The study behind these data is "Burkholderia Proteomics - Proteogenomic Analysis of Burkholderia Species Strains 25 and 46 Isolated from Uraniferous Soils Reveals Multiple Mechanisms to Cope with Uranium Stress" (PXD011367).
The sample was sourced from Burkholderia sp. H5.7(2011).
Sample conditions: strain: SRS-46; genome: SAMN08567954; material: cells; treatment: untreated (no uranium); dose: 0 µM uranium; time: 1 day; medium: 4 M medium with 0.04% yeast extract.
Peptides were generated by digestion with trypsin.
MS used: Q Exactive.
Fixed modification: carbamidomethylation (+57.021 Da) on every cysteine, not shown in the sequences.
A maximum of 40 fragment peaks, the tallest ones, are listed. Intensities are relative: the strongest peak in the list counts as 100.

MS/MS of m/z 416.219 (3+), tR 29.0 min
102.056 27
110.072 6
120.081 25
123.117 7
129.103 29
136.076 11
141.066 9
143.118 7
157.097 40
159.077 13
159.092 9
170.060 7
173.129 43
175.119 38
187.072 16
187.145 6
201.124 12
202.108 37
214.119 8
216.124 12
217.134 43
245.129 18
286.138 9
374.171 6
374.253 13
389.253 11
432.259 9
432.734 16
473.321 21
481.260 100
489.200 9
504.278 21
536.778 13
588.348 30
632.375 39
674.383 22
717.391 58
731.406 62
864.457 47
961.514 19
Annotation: 102.056 [imm E], 120.081 [imm F], 129.103 [a2], 157.097 [b2], 159.077 [internal-GE-CO], 175.119 [y1], 187.072 [internal-GE], 217.134 [internal-PF-CO], 245.129 [internal-PF], 286.138 [b3], 374.171 [internal-EPF], 374.253 [y3], 432.734 [y7++], 473.321 [y4], 481.260 [y8++], 489.200 [internal-PFED], 588.348 [y5], 717.391 [y6], 864.457 [y7], 961.514 [y8]
Proposed sequence: VGEPFEDVAKR, confident, 99%
Mods: none; Explained intensity: 62%; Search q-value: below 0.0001; Precursor neutral mass: 1245.635 Da; Residues the ladder does not order: V1-G2, A9-K10